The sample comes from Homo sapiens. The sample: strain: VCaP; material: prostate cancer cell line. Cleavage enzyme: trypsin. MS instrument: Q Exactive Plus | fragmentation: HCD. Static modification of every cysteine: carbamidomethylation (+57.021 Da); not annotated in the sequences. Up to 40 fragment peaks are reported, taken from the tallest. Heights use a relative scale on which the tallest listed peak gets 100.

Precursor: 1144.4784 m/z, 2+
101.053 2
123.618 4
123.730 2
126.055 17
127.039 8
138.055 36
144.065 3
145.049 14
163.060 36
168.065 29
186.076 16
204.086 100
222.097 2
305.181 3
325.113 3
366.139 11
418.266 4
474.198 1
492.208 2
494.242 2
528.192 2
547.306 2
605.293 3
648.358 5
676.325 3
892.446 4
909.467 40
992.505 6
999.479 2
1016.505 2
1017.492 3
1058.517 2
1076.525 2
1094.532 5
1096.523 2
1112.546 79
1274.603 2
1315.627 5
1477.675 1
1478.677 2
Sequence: N(HexNAc2Hex6)FTEIASK (confidence 0.90)
PTMs: an N-glycan of composition HexNAc2Hex6 on N1 | Calculated monoisotopic mass: 2286.9360 Da | Precursor mass error: +2.7 ppm | Neutral mass: 2286.942 Da | Order not fixed by the main ion series: N1-F2, S7-K8
Marked peaks: 138.06 -> ox HexNAc fragment, 144.07 -> ox HexNAc fragment, 168.07 -> ox HexNAc-2H2O, 186.08 -> ox HexNAc-H2O, 204.09 -> ox HexNAc, 305.18 -> y3, 366.14 -> ox HexHexNAc, 418.27 -> y4, 474.20 -> b4-H2O, 492.21 -> b4, 528.19 -> ox Hex2HexNAc, 547.31 -> y5, 605.29 -> b5, 648.36 -> y6, 676.33 -> b6, 909.47 -> Y0, 1112.55 -> Y1, 1315.63 -> Y2, 1477.68 -> Y3, 1478.68 -> Y3 isotope